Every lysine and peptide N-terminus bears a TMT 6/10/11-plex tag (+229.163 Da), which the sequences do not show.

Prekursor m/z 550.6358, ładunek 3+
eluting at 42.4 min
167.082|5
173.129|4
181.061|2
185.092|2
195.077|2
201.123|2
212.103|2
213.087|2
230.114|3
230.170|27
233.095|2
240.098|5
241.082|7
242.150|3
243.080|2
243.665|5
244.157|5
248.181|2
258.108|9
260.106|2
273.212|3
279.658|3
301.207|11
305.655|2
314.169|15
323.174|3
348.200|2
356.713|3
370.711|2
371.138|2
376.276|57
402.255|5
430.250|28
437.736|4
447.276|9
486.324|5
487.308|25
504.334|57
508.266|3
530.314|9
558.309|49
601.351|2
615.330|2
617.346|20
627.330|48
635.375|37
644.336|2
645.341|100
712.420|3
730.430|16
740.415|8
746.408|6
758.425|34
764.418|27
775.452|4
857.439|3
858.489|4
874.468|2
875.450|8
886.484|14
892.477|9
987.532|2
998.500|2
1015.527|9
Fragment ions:
ion	m/z
int SL-CO	173.129
int SL	201.123
int EQ-CO	230.114
cleaved tag	230.170
int EQ-H2O	240.098
int LQ	242.150
y2-NH3++	244.157
int EQ	258.108
int MQ	260.106
a1+	273.212
b1+	301.207
y1+	376.276
a2+	402.255
b2+	430.250
y5-H2O++	437.736
y2-H2O+	486.324
y2-NH3+	487.308
y2+	504.334
a3+	530.314
b3+	558.309
a4+	617.346
b4-H2O+	627.330
y3+	635.375
b4+	645.341
a5+	730.430
b5-H2O+	740.415
y4-H2O+	746.408
b5+	758.425
y4+	764.418
a6+	858.489
y5-H2O+	874.468
y5-NH3+	875.450
b6+	886.484
y5+	892.477
a7+	987.532
b7-NH3+	998.500
b7+	1015.527
Top candidate: AEQSLQEMQK
Certainty: almost certain
PTMs: only the fixed ones
Precursor mass error: -0.3 ppm
Explained intensity: 88%
Cleavages seen: 9 of 9
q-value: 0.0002

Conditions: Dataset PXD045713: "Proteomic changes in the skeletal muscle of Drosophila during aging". Sample source (organism): Drosophila melanogaster. Sample conditions: run type: fraction series; strain: w1118; material: thorax (skeletal muscle), male; mixed conditions: age 1 week and 8 weeks; fraction: 8. The proteins had been digested by trypsin. MS instrument: Orbitrap Fusion | fragmentation: HCD.